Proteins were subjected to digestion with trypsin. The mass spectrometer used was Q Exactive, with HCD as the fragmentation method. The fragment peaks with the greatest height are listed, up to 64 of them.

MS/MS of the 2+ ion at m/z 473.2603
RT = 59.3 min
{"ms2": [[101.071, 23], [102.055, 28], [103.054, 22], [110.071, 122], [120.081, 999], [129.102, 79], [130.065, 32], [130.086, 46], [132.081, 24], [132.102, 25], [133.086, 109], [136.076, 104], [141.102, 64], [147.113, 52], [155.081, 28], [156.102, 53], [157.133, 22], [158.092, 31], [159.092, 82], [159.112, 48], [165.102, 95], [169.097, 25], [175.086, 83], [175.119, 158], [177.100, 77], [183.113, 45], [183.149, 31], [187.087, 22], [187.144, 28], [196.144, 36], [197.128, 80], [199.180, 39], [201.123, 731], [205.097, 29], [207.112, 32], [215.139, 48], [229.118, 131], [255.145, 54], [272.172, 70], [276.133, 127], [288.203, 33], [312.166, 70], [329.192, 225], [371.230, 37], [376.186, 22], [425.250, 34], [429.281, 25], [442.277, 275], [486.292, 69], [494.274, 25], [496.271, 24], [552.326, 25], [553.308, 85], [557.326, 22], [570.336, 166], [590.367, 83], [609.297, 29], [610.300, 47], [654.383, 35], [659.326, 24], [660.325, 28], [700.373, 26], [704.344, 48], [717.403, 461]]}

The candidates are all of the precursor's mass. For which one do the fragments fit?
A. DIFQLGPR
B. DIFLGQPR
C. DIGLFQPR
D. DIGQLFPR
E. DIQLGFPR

It is A, DIFQLGPR.

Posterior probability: 99%
Annotation:
m/z 101.071: immonium Q
m/z 120.081: immonium F
m/z 155.081: internal GP
m/z 158.092: y1-NH3
m/z 175.119: y1
m/z 201.123: a2
m/z 229.118: b2
m/z 255.145: y2-NH3
m/z 272.172: y2
m/z 276.133: internal FQ
m/z 312.166: y3-NH3
m/z 329.192: y3
m/z 376.186: b3
m/z 425.250: y4-NH3
m/z 442.277: y4
m/z 553.308: y5-NH3
m/z 570.336: y5
m/z 700.373: y6-NH3
m/z 717.403: y6